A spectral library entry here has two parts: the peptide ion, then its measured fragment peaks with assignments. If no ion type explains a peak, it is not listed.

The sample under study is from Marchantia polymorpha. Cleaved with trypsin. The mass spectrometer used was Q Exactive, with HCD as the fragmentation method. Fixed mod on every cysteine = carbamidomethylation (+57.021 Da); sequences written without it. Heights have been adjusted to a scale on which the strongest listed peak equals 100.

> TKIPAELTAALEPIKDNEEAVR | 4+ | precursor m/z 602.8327
* mz: 102.055, int: 18 E immonium
* mz: 157.134, int: 19 int. AL-CO
* mz: 173.093, int: 15 int. TA
* mz: 175.119, int: 19 y1
* mz: 183.150, int: 32 int. IP-CO
* mz: 185.129, int: 19 int. AL
* mz: 211.145, int: 16 int. IP
* mz: 215.140, int: 16 int. LT
* mz: 230.150, int: 26 b2
* mz: 243.135, int: 18 int. EL
* mz: 244.130, int: 14 int. KD
* mz: 343.233, int: 21 b3
* mz: 345.227, int: 13 y3
* mz: 418.748, int: 19 b8-H2O++
* mz: 454.267, int: 16 b9-H2O++
* mz: 480.743, int: 22 y8++
* mz: 585.810, int: 100 y10++
* mz: 640.367, int: 31 b6
* mz: 641.322, int: 36 y11-H2O++
* mz: 650.333, int: 18 y11++
* mz: 706.869, int: 21 y12++
* mz: 717.351, int: 16 y6
* mz: 742.392, int: 34 y13++
* mz: 742.890, int: 38 y13++ M+1
* mz: 777.908, int: 21 y14++
* mz: 778.413, int: 27 y14++ M+1
* mz: 828.438, int: 19 y15++
* mz: 832.383, int: 24 y7
* mz: 960.469, int: 27 y8
* mz: 996.562, int: 16 b10
* mz: 1170.620, int: 19 y10
Chance of being right: 99%

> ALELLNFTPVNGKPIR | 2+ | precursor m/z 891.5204
* mz: 120.081, int: 32 F immonium
* mz: 157.134, int: 37 a2
* mz: 175.120, int: 22 y1
* mz: 185.129, int: 73 b2
* mz: 197.130, int: 8 int. PV
* mz: 215.139, int: 13 int. LE-CO
* mz: 228.136, int: 12 int. LN
* mz: 243.134, int: 21 int. LE
* mz: 314.171, int: 91 b3
* mz: 356.222, int: 9 int. LEL
* mz: 385.256, int: 49 y3
* mz: 399.263, int: 9 a4
* mz: 427.255, int: 64 b4
* mz: 496.288, int: 9 int. PVNGK
* mz: 512.347, int: 10 a5
* mz: 540.344, int: 16 b5
* mz: 570.379, int: 10 y5
* mz: 678.399, int: 12 y12++
* mz: 684.421, int: 13 y6
* mz: 734.939, int: 16 y13++
* mz: 799.464, int: 10 y14++
* mz: 880.540, int: 100 y8
* mz: 882.524, int: 16 p-H2O++
* mz: 883.014, int: 21 p-NH3++
* mz: 981.586, int: 66 y9
* mz: 1128.652, int: 42 y10
* mz: 1225.677, int: 10 y11-NH3
* mz: 1242.695, int: 64 y11
* mz: 1355.795, int: 21 y12
Chance of being right: 99%

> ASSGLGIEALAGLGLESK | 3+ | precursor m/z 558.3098
* mz: 129.103, int: 18 y1-H2O
* mz: 131.082, int: 24 a2
* mz: 143.118, int: 34 int. GL-CO
* mz: 147.113, int: 15 y1
* mz: 159.077, int: 15 b2
* mz: 171.113, int: 31 int. GL
* mz: 234.145, int: 35 y2
* mz: 300.155, int: 13 int. GIE
* mz: 314.172, int: 16 int. IEA
* mz: 315.168, int: 19 int. SGLG
* mz: 345.180, int: 15 y3-H2O
* mz: 515.281, int: 14 y5-H2O
* mz: 533.297, int: 75 y5
* mz: 646.382, int: 13 y6
* mz: 703.399, int: 100 y7
* mz: 715.365, int: 19 b8
* mz: 768.385, int: 18 b9-H2O
* mz: 774.435, int: 66 y8
* mz: 786.402, int: 24 b9
Chance of being right: 99%